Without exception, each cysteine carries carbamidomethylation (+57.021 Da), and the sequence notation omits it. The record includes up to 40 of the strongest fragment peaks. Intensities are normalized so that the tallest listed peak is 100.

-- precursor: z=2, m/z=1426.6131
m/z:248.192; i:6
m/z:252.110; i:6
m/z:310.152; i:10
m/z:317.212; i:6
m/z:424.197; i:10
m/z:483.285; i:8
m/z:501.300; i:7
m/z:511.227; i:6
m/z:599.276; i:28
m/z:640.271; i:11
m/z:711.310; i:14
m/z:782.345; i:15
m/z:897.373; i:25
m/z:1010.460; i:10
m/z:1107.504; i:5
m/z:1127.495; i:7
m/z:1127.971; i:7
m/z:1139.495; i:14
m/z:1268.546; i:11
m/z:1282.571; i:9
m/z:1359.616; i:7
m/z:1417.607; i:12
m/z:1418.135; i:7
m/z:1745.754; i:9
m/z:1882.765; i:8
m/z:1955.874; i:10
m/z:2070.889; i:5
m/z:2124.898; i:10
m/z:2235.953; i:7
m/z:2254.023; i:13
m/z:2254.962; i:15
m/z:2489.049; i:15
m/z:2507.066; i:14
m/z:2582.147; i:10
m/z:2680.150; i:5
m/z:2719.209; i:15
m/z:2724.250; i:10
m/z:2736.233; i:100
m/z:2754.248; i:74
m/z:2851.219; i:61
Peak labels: {"248.192": "y2", "599.276": "y5", "1107.504": "y9", "1955.874": "y16", "2070.889": "y17", "2680.150": "y23", "310.152": "b3", "424.197": "b4", "511.227": "b5", "640.271": "b6", "711.310": "b7", "782.345": "b8", "897.373": "b9", "1010.460": "b10", "1139.495": "b11", "1268.546": "b12", "1745.754": "b16", "2124.898": "b19", "1127.495": "b20²⁺", "317.212": "y3-H3PO4", "501.300": "y5-H3PO4", "2582.147": "y23-H3PO4", "2235.953": "b20-H2O", "2507.066": "b23-H3PO4", "1417.607": "prec-H2O²⁺", "252.110": "int HN"}
Top candidate: TAHNSEAADLEESFNEHELEPSS(+79.97)PK(+4.03), probability 0.90; else TAHNSEAADLEESFNEHELEPS(+79.97)SPK(+4.03), probability 0.05
The doubt is over which residue is modified.
Modified residues: phosphorylation on S23 and a SILAC label on K25
Molecular formula: C116H171[2H]4N32O50P
Calculated mass: 2851.2123 Da
Error: -0.2 ppm
Intensity explained: 44%
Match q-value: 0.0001
Source protein: Isoform 2 of PHD finger protein 6 (PHF6, Q8IWS0-2)
Residues the ladder does not order: T1-A2, S13-E16, H17-L19, P21-S23, P24-K25

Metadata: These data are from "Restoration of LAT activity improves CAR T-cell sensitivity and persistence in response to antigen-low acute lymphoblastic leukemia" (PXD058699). In terms of species, the sample is from Homo sapiens. Digestion was done with trypsin. Analysis was carried out on Q Exactive HF-X. The peak lists were processed by MaxQuant, which moves fragments of known charge to their 1+ m/z.